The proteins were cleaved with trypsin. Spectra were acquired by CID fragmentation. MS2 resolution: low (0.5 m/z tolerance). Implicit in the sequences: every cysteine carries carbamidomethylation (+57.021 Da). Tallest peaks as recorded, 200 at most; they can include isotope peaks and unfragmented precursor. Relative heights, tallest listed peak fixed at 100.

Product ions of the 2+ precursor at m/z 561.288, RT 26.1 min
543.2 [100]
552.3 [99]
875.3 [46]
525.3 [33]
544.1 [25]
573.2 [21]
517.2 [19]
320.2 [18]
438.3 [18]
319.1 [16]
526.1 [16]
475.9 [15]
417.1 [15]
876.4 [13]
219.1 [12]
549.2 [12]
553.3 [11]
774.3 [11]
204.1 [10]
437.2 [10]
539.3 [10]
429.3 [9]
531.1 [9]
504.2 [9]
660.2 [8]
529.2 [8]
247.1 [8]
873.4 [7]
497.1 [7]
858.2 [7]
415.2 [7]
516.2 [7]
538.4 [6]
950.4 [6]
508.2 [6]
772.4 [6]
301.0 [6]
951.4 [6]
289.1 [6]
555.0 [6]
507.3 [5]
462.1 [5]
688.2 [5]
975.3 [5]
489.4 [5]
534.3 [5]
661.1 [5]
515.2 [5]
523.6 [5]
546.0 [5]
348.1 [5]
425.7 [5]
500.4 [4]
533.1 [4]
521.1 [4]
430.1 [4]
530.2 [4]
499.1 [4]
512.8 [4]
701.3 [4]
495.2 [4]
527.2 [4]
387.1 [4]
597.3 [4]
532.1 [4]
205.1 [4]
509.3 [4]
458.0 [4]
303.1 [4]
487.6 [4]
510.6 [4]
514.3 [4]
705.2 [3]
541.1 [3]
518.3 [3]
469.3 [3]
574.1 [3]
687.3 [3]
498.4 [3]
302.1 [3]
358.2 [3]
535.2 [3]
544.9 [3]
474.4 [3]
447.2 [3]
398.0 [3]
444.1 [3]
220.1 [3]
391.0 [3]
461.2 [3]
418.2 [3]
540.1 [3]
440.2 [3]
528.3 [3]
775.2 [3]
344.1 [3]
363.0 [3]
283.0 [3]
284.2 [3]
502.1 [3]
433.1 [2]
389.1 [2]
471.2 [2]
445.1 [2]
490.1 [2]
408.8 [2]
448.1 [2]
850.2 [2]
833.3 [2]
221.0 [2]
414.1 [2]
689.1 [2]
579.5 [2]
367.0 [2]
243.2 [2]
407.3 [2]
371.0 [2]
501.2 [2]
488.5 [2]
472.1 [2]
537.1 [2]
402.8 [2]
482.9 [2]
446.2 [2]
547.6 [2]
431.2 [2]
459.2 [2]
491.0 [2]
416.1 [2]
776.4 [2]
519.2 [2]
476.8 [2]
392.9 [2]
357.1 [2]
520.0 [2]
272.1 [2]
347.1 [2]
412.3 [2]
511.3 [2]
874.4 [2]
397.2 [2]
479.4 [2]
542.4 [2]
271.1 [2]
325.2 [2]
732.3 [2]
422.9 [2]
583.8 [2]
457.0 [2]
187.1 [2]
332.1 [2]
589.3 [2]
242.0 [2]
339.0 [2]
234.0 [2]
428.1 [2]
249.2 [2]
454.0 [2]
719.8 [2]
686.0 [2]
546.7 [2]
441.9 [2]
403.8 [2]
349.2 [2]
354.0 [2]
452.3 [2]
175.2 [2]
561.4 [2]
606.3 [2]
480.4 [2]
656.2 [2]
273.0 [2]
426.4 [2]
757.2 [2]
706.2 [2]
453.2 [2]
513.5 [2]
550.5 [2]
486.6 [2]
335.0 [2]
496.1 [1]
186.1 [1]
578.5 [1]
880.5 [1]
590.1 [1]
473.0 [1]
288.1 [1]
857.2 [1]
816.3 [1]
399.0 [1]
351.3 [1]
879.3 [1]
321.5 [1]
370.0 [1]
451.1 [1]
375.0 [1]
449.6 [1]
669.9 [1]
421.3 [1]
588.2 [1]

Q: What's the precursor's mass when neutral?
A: It is 1120.561 Da, since (m/z − 1.00728) × 2 gives that value.

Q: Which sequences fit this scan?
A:
  FVTNSGVQNR, probability 0.99

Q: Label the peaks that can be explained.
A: 219.1 [a2], 247.1 [b2], 289.1 [y2], 320.2 [a3], 348.1 [b3], 417.1 [y3], 418.2 [y3 13C], 429.3 [y8-18^2], 438.3 [y8^2], 444.1 [b4-18], 462.1 [b4], 516.2 [y4], 531.1 [b5-18], 549.2 [b5], 552.3 [prec-18^2], 573.2 [y5], 574.1 [y5 13C], 660.2 [y6], 687.3 [b7-18], 688.2 [b7-17], 689.1 [b7-17 13C], 705.2 [b7], 706.2 [b7 13C], 774.3 [y7], 775.2 [y7 13C], 833.3 [b8], 875.3 [y8], 876.4 [y8 13C]

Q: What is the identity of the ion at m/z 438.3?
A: m/z 438.3 = y8^2; the last 8 residues (TNSGVQNR), charge 2+.

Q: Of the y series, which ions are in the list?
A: y2, y3, y4, y5, y6, y7 and y8.

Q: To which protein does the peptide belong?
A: Putative acyl-CoA thioester hydrolase YbhC (ybhC, P46130), residues 255 to 264.